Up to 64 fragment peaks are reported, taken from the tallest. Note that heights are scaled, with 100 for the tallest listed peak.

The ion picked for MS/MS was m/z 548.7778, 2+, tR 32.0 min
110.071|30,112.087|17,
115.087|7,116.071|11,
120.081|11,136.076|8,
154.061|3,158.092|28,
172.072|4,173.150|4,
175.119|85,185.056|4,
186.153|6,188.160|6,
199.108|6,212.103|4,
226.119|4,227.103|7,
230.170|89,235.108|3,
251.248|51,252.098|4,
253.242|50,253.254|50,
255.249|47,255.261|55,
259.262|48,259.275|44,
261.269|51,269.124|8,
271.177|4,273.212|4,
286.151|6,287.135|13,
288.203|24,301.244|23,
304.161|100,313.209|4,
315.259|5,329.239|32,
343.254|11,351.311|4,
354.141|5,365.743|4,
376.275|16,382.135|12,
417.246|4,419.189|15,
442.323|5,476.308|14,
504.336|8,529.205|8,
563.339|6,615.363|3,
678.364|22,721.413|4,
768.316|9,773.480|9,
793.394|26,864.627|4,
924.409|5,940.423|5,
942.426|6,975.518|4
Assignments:
175.119 y1
304.161 y2
419.189 y3
768.316 y6
329.239 b1
476.308 b2
563.339 b3
678.364 b4
793.394 b5
158.092 y1-NH3
286.151 y2-H2O
287.135 y2-NH3
301.244 a1
112.087 immonium R-NH3
120.081 immonium F
230.170 intact tag
ID: (tmt)-VFSDDER (0.99)
Modifications: a TMT 6/10/11-plex tag on the N-terminus
Elemental formula: C44[13C]4H74N11[15N]O17
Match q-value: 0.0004
Protein's organism: Pisum sativum

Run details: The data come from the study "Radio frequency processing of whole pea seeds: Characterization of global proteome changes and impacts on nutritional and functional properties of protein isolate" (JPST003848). This sample is of Lathyrus oleraceus subsp. oleraceus origin. Experimental condition: material: seed protein isolate. Proteins were proteolysed with trypsin. Run on Q Exactive.